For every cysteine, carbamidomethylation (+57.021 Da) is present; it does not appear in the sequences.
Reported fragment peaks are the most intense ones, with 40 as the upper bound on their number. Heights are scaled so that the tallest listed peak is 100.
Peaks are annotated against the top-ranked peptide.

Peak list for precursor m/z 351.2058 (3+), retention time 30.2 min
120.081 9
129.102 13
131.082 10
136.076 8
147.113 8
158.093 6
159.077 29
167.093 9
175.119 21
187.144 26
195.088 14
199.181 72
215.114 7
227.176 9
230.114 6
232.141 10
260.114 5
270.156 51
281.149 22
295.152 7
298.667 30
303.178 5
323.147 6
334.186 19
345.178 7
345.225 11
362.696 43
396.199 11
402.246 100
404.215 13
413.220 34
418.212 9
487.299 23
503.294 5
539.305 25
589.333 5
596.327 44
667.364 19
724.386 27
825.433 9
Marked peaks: 131.082 = internal-TG-CO; 158.093 = y1-NH3; 159.077 = internal-TG; 167.093 = internal-GH-CO; 175.119 = y1; 195.088 = internal-GH; 199.181 = a2; 215.114 = y2-NH3; 227.176 = b2; 230.114 = internal-TGA; 232.141 = y2; 270.156 = y5++; 298.667 = y6++; 323.147 = internal-GAGH; 334.186 = y7++; 345.225 = y3; 362.696 = y8++; 402.246 = y4; 404.215 = y9-H2O++; 413.220 = y9++; 539.305 = y5; 596.327 = y6; 667.364 = y7; 724.386 = y8; 825.433 = y9
First choice: LITGAGHGIGR
Assignment confidence: very strong
PTMs: none
Molecular formula: C45H78N16O13
Calculated mass: 1050.5934 Da
Cleavages seen: 9 of 10
Residues the ladder does not order: none

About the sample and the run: The biological source of the sample is Homo sapiens. Sample conditions: clinical group: histologically normal; time: fetal; material: liver; extract: basic reversed-phase peptide fractionation; method: basic reversed-phase fractionation, LTQ Orbitrap Elite; fraction: 32. Fragmented using HCD.